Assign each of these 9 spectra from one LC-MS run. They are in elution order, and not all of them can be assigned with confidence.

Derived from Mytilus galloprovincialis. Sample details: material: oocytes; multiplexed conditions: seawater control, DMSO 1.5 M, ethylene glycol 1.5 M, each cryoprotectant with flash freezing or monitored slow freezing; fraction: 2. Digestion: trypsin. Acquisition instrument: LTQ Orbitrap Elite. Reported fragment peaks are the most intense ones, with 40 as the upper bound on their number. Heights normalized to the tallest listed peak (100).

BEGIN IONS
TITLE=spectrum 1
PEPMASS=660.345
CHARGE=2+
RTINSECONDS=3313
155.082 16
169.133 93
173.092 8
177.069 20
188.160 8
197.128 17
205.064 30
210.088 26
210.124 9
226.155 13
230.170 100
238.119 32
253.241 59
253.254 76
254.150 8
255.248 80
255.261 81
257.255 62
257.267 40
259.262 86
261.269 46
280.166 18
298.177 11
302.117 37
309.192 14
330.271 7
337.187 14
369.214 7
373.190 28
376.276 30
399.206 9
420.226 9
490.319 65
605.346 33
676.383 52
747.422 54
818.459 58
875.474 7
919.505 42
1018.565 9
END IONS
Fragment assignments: intact tag (230.170), y2 (490.319), y6 (818.459), y5 (747.422), y4 (676.383), y7 (919.505), b3 (302.117), y3 (605.346), b3-CH4SO (238.119), y1 (376.276), b2 (205.064), a2 (177.069), internal PVT-H2O (280.166), b4-CH4SO (337.187), internal PVT (298.177), y8 (1018.565), internal GPV (254.150), internal PVTA (369.214)
Interpretation: M[+15.9949]GPVTAAADNK[+229.1629]
Chance of being right: 99%
Other contenders: none
Modified residues: oxidation on M1 and a TMT 6/10/11-plex tag on K11
Molecular formula: C52[13C]4H95N14[15N]O19S
Organism: Mytilus galloprovincialis

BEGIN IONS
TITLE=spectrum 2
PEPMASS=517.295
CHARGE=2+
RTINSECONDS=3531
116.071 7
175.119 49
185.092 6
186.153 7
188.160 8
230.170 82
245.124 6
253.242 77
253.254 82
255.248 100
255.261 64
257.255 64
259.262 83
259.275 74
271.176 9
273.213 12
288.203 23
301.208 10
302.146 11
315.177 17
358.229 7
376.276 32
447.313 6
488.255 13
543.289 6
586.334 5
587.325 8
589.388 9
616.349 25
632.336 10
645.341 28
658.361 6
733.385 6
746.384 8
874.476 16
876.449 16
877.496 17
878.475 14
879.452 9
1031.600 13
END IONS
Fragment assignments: intact tag (230.170), y1 (175.119), b4 (616.349), a1 (273.213), y3-NH3 (302.146), y6 (632.336), b1 (301.208), y7 (733.385), y2-NH3 (245.124)
Interpretation: [+229.1629]-ATN[+0.9840]VVGSR
Chance of being right: 70%
Other contenders: none

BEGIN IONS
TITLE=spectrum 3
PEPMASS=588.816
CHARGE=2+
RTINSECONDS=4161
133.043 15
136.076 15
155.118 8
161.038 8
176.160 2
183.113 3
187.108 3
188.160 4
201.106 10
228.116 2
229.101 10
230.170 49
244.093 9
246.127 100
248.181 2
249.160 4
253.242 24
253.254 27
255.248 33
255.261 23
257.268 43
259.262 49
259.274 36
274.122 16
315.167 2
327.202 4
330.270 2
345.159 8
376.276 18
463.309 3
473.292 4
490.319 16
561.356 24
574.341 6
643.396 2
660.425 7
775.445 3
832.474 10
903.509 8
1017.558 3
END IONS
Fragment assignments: a2 (246.127), intact tag (230.170), y3 (561.356), y1 (376.276), y2 (490.319), b2 (274.122), a1 (133.043), y6 (832.474), internal AGD (244.093), b3 (345.159), y7 (903.509), y4 (660.425), y2-NH3 (473.292), y5 (775.445), y4-NH3 (643.396)
Interpretation: C[+57.0215]LAGDVANK[+229.1629]
Chance of being right: 99%
Other contenders: none
Modified residues: carbamidomethylation on C1 and a TMT 6/10/11-plex tag on K9
Molecular formula: C46[13C]4H86N13[15N]O16S
Organism: Mytilus galloprovincialis

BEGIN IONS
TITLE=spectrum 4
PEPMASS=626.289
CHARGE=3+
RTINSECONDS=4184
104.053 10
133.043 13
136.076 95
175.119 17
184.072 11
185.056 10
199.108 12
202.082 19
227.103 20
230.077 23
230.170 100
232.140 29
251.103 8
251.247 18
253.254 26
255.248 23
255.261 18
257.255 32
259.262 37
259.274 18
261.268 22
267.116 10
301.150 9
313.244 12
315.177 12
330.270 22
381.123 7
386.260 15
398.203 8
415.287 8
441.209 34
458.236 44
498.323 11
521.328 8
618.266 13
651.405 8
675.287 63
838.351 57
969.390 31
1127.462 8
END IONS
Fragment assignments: intact tag (230.170), imm(Y) (136.076), y6 (675.287), y7 (838.351), y4 (458.236), y4-NH3 (441.209), y8 (969.390), y2 (232.140), b2 (230.077), internal PE (227.103), a2 (202.082), y1 (175.119), imm(C(cam)) (133.043), y5 (618.266), internal PE-CO (199.108), imm(M) (104.053), internal K[+229.1629]G (415.287), y10 (1127.462), internal YK[+229.1629] (521.328), internal YGC[+57.0215] (381.123)
Interpretation: NDYK[+229.1629]GTMYGC[+57.0215]PEGR
Chance of being right: 99%
Other contenders: none
Modified residues: a TMT 6/10/11-plex tag on K4 and carbamidomethylation on C10
Molecular formula: C76[13C]4H122N21[15N]O26S2
Organism: Mytilus galloprovincialis

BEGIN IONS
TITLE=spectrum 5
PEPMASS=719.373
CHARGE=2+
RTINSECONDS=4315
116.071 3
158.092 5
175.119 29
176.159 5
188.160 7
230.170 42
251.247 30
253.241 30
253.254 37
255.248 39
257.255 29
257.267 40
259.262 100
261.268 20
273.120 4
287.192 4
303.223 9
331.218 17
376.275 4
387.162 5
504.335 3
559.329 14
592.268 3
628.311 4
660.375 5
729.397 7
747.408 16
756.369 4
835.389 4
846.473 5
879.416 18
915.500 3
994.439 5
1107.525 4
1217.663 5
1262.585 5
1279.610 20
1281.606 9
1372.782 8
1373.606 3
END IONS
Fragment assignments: intact tag (230.170), y1 (175.119), y8 (879.416), b1 (331.218), b5 (747.408), b3 (559.329), a1 (303.223), b5-H2O (729.397), y3-NH3 (387.162), y1-NH3 (158.092), y9 (994.439), b4 (660.375), b6 (846.473), y2-NH3 (273.120), y10 (1107.525), b7-H2O (915.500), y5 (592.268)
Interpretation: [+229.1629]-TLDTSVSTNDR
Chance of being right: 99%
Other contenders: none
Modified residues: a TMT 6/10/11-plex tag on the N-terminus
Molecular formula: C55[13C]4H101N16[15N]O24

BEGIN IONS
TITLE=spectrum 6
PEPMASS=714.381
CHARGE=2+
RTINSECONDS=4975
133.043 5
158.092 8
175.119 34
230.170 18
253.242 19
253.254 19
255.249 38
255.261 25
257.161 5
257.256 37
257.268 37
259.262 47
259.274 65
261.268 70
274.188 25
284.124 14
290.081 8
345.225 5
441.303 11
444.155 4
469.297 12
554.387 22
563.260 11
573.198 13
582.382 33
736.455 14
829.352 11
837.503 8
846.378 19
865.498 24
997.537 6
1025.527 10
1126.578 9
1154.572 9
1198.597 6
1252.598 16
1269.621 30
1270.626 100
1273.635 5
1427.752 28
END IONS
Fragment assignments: b4 (582.382), b7 (865.498), a4 (554.387), intact tag (230.170), b3 (469.297), a3 (441.303), b8 (1025.527), a7 (837.503), a8 (997.537), imm(C(cam)) (133.043)
Interpretation: [+229.1629]-AAPLPEGC[+57.0215]AEAI
Chance of being right: 40%
Other contenders: [+229.1629]-M[+15.9949]SSSAFINAVR (confidence 25%)
More than one peptide fits the precursor and some of the fragments.

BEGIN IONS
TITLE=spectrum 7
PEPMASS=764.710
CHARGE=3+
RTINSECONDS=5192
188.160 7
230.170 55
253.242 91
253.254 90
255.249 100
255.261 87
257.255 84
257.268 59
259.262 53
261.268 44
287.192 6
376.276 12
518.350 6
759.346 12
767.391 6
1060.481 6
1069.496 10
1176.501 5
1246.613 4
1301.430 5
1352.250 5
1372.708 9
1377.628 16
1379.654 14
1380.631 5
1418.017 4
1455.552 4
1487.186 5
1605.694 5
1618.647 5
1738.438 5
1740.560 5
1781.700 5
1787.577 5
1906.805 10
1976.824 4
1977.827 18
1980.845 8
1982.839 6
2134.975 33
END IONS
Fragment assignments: intact tag (230.170), y1 (376.276), b7 (759.346), y3 (518.350), y12^2 (767.391), b1 (287.192)
Interpretation: [+229.1629]-GGGEGGDSSLYSEQAQAAK[+229.1629] + a sodium ion in place of a proton (+21.982 Da) (site open)
Chance of being right: 40%
Other contenders: none

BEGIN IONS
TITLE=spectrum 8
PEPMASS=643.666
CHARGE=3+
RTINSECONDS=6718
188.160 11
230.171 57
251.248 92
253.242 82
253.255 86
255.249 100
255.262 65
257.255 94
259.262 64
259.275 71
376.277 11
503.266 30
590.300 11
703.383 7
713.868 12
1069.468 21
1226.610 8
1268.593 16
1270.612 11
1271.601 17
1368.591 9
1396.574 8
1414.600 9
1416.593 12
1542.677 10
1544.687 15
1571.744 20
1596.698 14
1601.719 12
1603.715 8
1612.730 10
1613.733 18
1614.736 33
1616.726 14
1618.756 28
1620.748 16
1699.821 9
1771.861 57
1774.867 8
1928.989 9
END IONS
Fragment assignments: -
Interpretation: no reliable match

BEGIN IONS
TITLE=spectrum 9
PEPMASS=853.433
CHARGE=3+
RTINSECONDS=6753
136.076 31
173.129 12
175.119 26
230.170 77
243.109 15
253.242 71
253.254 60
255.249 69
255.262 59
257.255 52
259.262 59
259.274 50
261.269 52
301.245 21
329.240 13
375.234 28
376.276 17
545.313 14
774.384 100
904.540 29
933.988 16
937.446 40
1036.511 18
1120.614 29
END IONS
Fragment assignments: b6 (774.384), intact tag (230.170), b7 (937.446), imm(Y) (136.076), y8 (1120.614), y6 (904.540), y3 (375.234), y1 (175.119), a1 (301.245), b8 (1036.511), b3 (545.313), b1 (329.240)
Interpretation: [+229.1629]-VTDGGDYVC[+57.0215]EITN[+0.9840]GK[+229.1629]DTVR
Chance of being right: 90%
Other contenders: none
Modified residues: a TMT 6/10/11-plex tag on the N-terminus, carbamidomethylation on C9, deamidation on N13 and a TMT 6/10/11-plex tag on K15
Molecular formula: C102[13C]8H178N26[15N]2O39S
Organism: Mytilus galloprovincialis